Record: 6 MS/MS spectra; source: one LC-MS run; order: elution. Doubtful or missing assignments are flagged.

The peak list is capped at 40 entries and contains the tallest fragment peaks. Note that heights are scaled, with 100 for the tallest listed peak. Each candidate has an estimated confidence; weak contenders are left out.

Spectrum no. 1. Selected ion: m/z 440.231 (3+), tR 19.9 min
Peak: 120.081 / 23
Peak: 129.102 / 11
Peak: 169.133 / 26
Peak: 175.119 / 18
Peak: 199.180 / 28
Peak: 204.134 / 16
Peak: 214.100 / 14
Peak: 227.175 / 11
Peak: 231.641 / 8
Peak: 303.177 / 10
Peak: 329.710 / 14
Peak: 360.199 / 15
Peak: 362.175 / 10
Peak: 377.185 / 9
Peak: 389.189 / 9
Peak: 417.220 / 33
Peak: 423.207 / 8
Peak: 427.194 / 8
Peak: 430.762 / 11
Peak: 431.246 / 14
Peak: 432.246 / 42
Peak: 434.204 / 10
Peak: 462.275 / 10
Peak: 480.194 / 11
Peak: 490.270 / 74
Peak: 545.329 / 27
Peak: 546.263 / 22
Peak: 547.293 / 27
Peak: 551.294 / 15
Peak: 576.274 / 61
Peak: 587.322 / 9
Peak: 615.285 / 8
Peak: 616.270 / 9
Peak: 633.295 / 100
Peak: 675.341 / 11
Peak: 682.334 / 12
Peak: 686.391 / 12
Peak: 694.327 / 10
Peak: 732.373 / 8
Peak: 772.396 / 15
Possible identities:
- KTM(+15.99)IPVSE(+57.02)NAR 0.60
Neutral mass: 1317.671 Da
Matched peaks:
Peak: 120.081 / 23 (unassigned)
Peak: 129.102 / 11 (unassigned)
Peak: 169.133 / 26 (unassigned)
Peak: 175.119 / 18 (y1)
Peak: 199.180 / 28 (unassigned)
Peak: 204.134 / 16 (unassigned)
Peak: 214.100 / 14 (unassigned)
Peak: 227.175 / 11 (unassigned)
Peak: 231.641 / 8 (unassigned)
Peak: 303.177 / 10 (unassigned)
Peak: 329.710 / 14 (unassigned)
Peak: 360.199 / 15 (y3)
Peak: 362.175 / 10 (int TM(+15.99)I)
Peak: 377.185 / 9 (b3)
Peak: 389.189 / 9 (unassigned)
Peak: 417.220 / 33 (unassigned)
Peak: 423.207 / 8 (unassigned)
Peak: 427.194 / 8 (unassigned)
Peak: 430.762 / 11 (unassigned)
Peak: 431.246 / 14 (unassigned)
Peak: 432.246 / 42 (unassigned)
Peak: 434.204 / 10 (unassigned)
Peak: 462.275 / 10 (a4)
Peak: 480.194 / 11 (unassigned)
Peak: 490.270 / 74 (b4)
Peak: 545.329 / 27 (unassigned)
Peak: 546.263 / 22 (y4)
Peak: 547.293 / 27 (unassigned)
Peak: 551.294 / 15 (unassigned)
Peak: 576.274 / 61 (unassigned)
Peak: 587.322 / 9 (b5)
Peak: 615.285 / 8 (y5-18)
Peak: 616.270 / 9 (y5-17)
Peak: 633.295 / 100 (y5)
Peak: 675.341 / 11 (unassigned)
Peak: 682.334 / 12 (unassigned)
Peak: 686.391 / 12 (b6)
Peak: 694.327 / 10 (unassigned)
Peak: 732.373 / 8 (unassigned)
Peak: 772.396 / 15 (unassigned)

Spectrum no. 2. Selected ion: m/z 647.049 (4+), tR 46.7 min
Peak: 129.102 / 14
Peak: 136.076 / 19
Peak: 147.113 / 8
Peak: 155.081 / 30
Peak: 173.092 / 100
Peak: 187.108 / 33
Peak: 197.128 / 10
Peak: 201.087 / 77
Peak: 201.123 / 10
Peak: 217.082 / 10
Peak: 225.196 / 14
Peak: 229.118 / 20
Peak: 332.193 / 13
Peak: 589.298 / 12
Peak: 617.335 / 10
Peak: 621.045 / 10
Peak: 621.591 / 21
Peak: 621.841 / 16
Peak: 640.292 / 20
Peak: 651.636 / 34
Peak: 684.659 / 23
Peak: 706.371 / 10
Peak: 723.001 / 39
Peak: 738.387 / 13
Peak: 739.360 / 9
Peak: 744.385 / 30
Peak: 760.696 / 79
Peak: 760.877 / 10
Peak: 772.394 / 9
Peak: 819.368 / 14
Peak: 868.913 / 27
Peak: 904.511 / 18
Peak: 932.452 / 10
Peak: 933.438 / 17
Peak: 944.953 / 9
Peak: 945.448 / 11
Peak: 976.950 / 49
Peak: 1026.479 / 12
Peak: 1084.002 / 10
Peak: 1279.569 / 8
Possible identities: unknown
Neutral mass: 2584.167 Da

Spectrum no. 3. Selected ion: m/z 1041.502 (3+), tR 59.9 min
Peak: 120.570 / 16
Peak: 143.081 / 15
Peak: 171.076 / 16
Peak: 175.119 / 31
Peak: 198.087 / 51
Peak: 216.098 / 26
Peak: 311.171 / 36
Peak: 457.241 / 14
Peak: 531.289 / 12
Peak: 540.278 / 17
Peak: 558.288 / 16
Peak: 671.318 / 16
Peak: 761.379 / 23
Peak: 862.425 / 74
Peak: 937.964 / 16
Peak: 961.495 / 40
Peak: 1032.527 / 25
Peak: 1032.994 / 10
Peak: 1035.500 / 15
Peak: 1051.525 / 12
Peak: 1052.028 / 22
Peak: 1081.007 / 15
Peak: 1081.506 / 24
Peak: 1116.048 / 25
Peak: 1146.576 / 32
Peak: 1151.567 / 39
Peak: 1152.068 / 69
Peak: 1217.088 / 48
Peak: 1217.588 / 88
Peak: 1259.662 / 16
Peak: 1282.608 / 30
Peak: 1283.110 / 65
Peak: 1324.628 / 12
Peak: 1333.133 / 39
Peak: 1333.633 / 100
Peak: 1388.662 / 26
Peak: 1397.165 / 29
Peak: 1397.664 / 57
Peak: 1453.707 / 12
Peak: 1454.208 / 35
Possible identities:
- (+42.01)-GTLQTM(+15.99)MAENIRDNTELNAVTTELQDR 0.25
Neutral mass: 3121.484 Da
Matched peaks:
Peak: 120.570 / 16 (unassigned)
Peak: 143.081 / 15 (unassigned)
Peak: 171.076 / 16 (unassigned)
Peak: 175.119 / 31 (y1)
Peak: 198.087 / 51 (unassigned)
Peak: 216.098 / 26 (unassigned)
Peak: 311.171 / 36 (unassigned)
Peak: 457.241 / 14 (unassigned)
Peak: 531.289 / 12 (y4)
Peak: 540.278 / 17 (unassigned)
Peak: 558.288 / 16 (unassigned)
Peak: 671.318 / 16 (unassigned)
Peak: 761.379 / 23 (y6)
Peak: 862.425 / 74 (y7)
Peak: 937.964 / 16 (y16(2+))
Peak: 961.495 / 40 (y8)
Peak: 1032.527 / 25 (y9)
Peak: 1032.994 / 10 (unassigned)
Peak: 1035.500 / 15 (prec-18(3+))
Peak: 1051.525 / 12 (y18(2+))
Peak: 1052.028 / 22 (y18(2+) 13C)
Peak: 1081.007 / 15 (unassigned)
Peak: 1081.506 / 24 (b19(2+))
Peak: 1116.048 / 25 (y19(2+))
Peak: 1146.576 / 32 (y10)
Peak: 1151.567 / 39 (y20(2+))
Peak: 1152.068 / 69 (y20(2+) 13C)
Peak: 1217.088 / 48 (y21(2+))
Peak: 1217.588 / 88 (y21(2+) 13C)
Peak: 1259.662 / 16 (y11)
Peak: 1282.608 / 30 (unassigned)
Peak: 1283.110 / 65 (unassigned)
Peak: 1324.628 / 12 (unassigned)
Peak: 1333.133 / 39 (unassigned)
Peak: 1333.633 / 100 (unassigned)
Peak: 1388.662 / 26 (unassigned)
Peak: 1397.165 / 29 (unassigned)
Peak: 1397.664 / 57 (unassigned)
Peak: 1453.707 / 12 (unassigned)
Peak: 1454.208 / 35 (unassigned)

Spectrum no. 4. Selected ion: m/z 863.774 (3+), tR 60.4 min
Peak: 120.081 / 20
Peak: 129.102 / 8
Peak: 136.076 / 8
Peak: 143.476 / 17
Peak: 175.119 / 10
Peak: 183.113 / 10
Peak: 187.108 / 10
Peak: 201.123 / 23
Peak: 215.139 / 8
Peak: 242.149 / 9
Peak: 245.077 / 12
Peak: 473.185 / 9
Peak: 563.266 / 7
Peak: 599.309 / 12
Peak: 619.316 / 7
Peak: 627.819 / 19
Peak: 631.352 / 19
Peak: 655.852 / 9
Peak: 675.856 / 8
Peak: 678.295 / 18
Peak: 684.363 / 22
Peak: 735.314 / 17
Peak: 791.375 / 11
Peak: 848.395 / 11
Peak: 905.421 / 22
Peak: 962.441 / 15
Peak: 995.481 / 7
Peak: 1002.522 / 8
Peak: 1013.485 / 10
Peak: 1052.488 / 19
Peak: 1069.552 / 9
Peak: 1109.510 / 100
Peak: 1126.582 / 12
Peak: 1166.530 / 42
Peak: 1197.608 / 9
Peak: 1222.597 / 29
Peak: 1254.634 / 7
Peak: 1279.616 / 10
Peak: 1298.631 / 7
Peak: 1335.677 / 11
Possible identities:
- EVDEINK(+57.02)QLQLLGFNIDADTEK 0.70
Neutral mass: 2588.300 Da
Matched peaks:
Peak: 120.081 / 20 (immonium F)
Peak: 129.102 / 8 (y1-18)
Peak: 136.076 / 8 (unassigned)
Peak: 143.476 / 17 (unassigned)
Peak: 175.119 / 10 (unassigned)
Peak: 183.113 / 10 (unassigned)
Peak: 187.108 / 10 (unassigned)
Peak: 201.123 / 23 (a2)
Peak: 215.139 / 8 (unassigned)
Peak: 242.149 / 9 (int QL)
Peak: 245.077 / 12 (int DE)
Peak: 473.185 / 9 (b4)
Peak: 563.266 / 7 (y5)
Peak: 599.309 / 12 (unassigned)
Peak: 619.316 / 7 (unassigned)
Peak: 627.819 / 19 (b10(2+))
Peak: 631.352 / 19 (unassigned)
Peak: 655.852 / 9 (unassigned)
Peak: 675.856 / 8 (b11-17(2+))
Peak: 678.295 / 18 (y6)
Peak: 684.363 / 22 (b11(2+))
Peak: 735.314 / 17 (unassigned)
Peak: 791.375 / 11 (y7)
Peak: 848.395 / 11 (unassigned)
Peak: 905.421 / 22 (y8)
Peak: 962.441 / 15 (unassigned)
Peak: 995.481 / 7 (b8-18)
Peak: 1002.522 / 8 (y17(2+))
Peak: 1013.485 / 10 (b8)
Peak: 1052.488 / 19 (y9)
Peak: 1069.552 / 9 (unassigned)
Peak: 1109.510 / 100 (y10)
Peak: 1126.582 / 12 (b9)
Peak: 1166.530 / 42 (unassigned)
Peak: 1197.608 / 9 (unassigned)
Peak: 1222.597 / 29 (y11)
Peak: 1254.634 / 7 (b10)
Peak: 1279.616 / 10 (unassigned)
Peak: 1298.631 / 7 (unassigned)
Peak: 1335.677 / 11 (y12)

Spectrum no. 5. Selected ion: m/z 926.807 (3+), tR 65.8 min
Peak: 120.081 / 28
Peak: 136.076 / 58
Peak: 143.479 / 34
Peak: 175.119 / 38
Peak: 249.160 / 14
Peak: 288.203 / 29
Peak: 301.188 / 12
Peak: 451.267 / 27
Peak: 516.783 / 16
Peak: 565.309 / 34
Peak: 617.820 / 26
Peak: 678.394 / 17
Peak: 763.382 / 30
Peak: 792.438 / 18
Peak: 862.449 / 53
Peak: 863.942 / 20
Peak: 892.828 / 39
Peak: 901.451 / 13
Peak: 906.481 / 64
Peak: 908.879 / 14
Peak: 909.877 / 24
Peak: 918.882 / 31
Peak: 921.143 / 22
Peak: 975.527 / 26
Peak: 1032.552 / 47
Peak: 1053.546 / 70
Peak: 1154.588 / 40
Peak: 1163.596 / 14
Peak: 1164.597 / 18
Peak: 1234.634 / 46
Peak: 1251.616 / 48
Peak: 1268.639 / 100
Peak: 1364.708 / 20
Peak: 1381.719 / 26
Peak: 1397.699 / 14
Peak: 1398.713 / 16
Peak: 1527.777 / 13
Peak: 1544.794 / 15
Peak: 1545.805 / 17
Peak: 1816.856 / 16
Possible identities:
- VFEK(+57.02)AMVIGMAYLNTFNNLNYLR 0.35
- (+57.02)-VFEKAMVIGMAYLNTFNNLNYLR 0.20
- VFE(+57.02)KAMVIGMAYLNTFNNLNYLR 0.15
Positional isomers that this scan does not fully resolve.
Neutral mass: 2777.399 Da
Matched peaks (top candidate):
Peak: 120.081 / 28 (immonium F)
Peak: 136.076 / 58 (immonium Y)
Peak: 143.479 / 34 (unassigned)
Peak: 175.119 / 38 (y1)
Peak: 249.160 / 14 (unassigned)
Peak: 288.203 / 29 (y2)
Peak: 301.188 / 12 (unassigned)
Peak: 451.267 / 27 (y3)
Peak: 516.783 / 16 (b9(2+))
Peak: 565.309 / 34 (y4)
Peak: 617.820 / 26 (b11(2+))
Peak: 678.394 / 17 (y5)
Peak: 763.382 / 30 (b6)
Peak: 792.438 / 18 (y6)
Peak: 862.449 / 53 (b7)
Peak: 863.942 / 20 (unassigned)
Peak: 892.828 / 39 (unassigned)
Peak: 901.451 / 13 (unassigned)
Peak: 906.481 / 64 (y7)
Peak: 908.879 / 14 (unassigned)
Peak: 909.877 / 24 (unassigned)
Peak: 918.882 / 31 (unassigned)
Peak: 921.143 / 22 (prec-17(3+))
Peak: 975.527 / 26 (b8)
Peak: 1032.552 / 47 (b9)
Peak: 1053.546 / 70 (y8)
Peak: 1154.588 / 40 (y9)
Peak: 1163.596 / 14 (b10)
Peak: 1164.597 / 18 (b10 13C)
Peak: 1234.634 / 46 (b11)
Peak: 1251.616 / 48 (y10-17)
Peak: 1268.639 / 100 (y10)
Peak: 1364.708 / 20 (y11-17)
Peak: 1381.719 / 26 (y11)
Peak: 1397.699 / 14 (b12)
Peak: 1398.713 / 16 (b12 13C)
Peak: 1527.777 / 13 (y12-17)
Peak: 1544.794 / 15 (y12)
Peak: 1545.805 / 17 (y12 13C)
Peak: 1816.856 / 16 (unassigned)

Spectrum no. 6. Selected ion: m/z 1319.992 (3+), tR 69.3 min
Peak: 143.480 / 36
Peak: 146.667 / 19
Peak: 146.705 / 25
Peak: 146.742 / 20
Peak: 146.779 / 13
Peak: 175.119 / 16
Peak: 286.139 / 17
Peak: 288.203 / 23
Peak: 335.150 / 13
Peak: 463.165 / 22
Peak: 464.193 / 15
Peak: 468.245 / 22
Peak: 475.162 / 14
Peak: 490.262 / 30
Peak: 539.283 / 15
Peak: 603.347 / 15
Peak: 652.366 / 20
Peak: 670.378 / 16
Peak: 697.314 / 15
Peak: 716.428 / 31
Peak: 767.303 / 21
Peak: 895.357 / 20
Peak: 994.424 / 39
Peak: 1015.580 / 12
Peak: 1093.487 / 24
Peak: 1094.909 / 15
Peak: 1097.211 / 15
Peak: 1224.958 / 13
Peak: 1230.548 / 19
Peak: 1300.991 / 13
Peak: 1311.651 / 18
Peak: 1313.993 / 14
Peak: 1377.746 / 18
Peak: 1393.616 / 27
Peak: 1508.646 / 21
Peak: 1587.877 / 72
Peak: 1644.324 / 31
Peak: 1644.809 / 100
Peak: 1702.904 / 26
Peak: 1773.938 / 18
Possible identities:
- LGDLASIPIKFDTAISTVFFAQ(+0.98)LDYHVVQTSDEC(+57.02)R 0.50
- LGDLASIPIKFDTAISTVFFAQLDYHVVQTSDEC(+57.02)R as its M+1 isotope 0.25
Deamidation and a 13C precursor both add about 1 Da.
Neutral mass: 3956.954 Da
Matched peaks (top candidate):
Peak: 143.480 / 36 (unassigned)
Peak: 146.667 / 19 (unassigned)
Peak: 146.705 / 25 (unassigned)
Peak: 146.742 / 20 (unassigned)
Peak: 146.779 / 13 (unassigned)
Peak: 175.119 / 16 (y1)
Peak: 286.139 / 17 (b3)
Peak: 288.203 / 23 (unassigned)
Peak: 335.150 / 13 (y2)
Peak: 463.165 / 22 (unassigned)
Peak: 464.193 / 15 (y3)
Peak: 468.245 / 22 (unassigned)
Peak: 475.162 / 14 (unassigned)
Peak: 490.262 / 30 (unassigned)
Peak: 539.283 / 15 (b6-18)
Peak: 603.347 / 15 (unassigned)
Peak: 652.366 / 20 (b7-18)
Peak: 670.378 / 16 (b7)
Peak: 697.314 / 15 (y11(2+))
Peak: 716.428 / 31 (unassigned)
Peak: 767.303 / 21 (y6)
Peak: 895.357 / 20 (y7)
Peak: 994.424 / 39 (y8)
Peak: 1015.580 / 12 (unassigned)
Peak: 1093.487 / 24 (y9)
Peak: 1094.909 / 15 (unassigned)
Peak: 1097.211 / 15 (unassigned)
Peak: 1224.958 / 13 (unassigned)
Peak: 1230.548 / 19 (y10)
Peak: 1300.991 / 13 (unassigned)
Peak: 1311.651 / 18 (unassigned)
Peak: 1313.993 / 14 (prec-18(3+))
Peak: 1377.746 / 18 (unassigned)
Peak: 1393.616 / 27 (y11)
Peak: 1508.646 / 21 (y12)
Peak: 1587.877 / 72 (unassigned)
Peak: 1644.324 / 31 (unassigned)
Peak: 1644.809 / 100 (y28(2+))
Peak: 1702.904 / 26 (unassigned)
Peak: 1773.938 / 18 (unassigned)

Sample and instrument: Taxon: Caenorhabditis elegans. Conditions of this sample: treatment: BS3 cross-linking; dose: 0.5 mM BS3; extract: in-gel trypsin digest of cross-linked bands. Protein cleavage by trypsin. For these measurements the instrument was Orbitrap Ascend.